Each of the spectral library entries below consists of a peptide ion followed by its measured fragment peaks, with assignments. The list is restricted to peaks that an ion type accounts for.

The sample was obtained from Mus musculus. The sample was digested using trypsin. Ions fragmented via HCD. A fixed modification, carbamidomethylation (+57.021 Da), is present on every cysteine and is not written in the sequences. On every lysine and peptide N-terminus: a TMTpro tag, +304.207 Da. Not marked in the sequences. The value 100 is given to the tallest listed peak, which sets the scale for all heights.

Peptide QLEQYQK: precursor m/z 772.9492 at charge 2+
305.215	31	intact tag
371.192	4	LEQ internal
405.278	18	a1
433.273	100	b1
451.321	70	y1
518.363	10	a2
546.358	47	b2
561.370	5	y2-H2O
562.353	14	y2-NH3
579.379	47	y2
647.405	11	a3
675.400	79	b3
742.443	72	y3
763.946	22	prec-H2O(2+)
764.438	66	prec-NH3(2+)
775.465	13	a4
803.459	83	b4
852.490	6	y4-H2O
853.475	16	y4-NH3
870.501	54	y4
938.527	18	a5
966.523	64	b5
981.536	7	y5-H2O
999.544	51	y5
1066.587	9	a6
1094.581	66	b6
1112.629	73	y6
Confidence in the match: near certain

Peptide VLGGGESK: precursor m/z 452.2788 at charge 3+
159.077	6	GE-CO internal
172.072	4	GGG internal
187.071	23	GE internal
226.164	5	y1(2+)
244.093	6	GGE internal
260.675	7	y2-H2O(2+)
269.680	16	y2(2+)
301.115	3	GGGE internal
305.215	23	intact tag
353.707	4	y4-H2O(2+)
376.288	19	a1
404.283	83	b1
517.367	37	b2
520.342	3	y2-H2O
538.352	100	y2
574.389	32	b3
631.410	32	b4
649.384	7	y3-H2O
660.437	4	a5
667.394	5	y3
688.432	62	b5
789.479	6	a6
817.474	19	b6
820.451	3	y6-H2O
Confidence in the match: near certain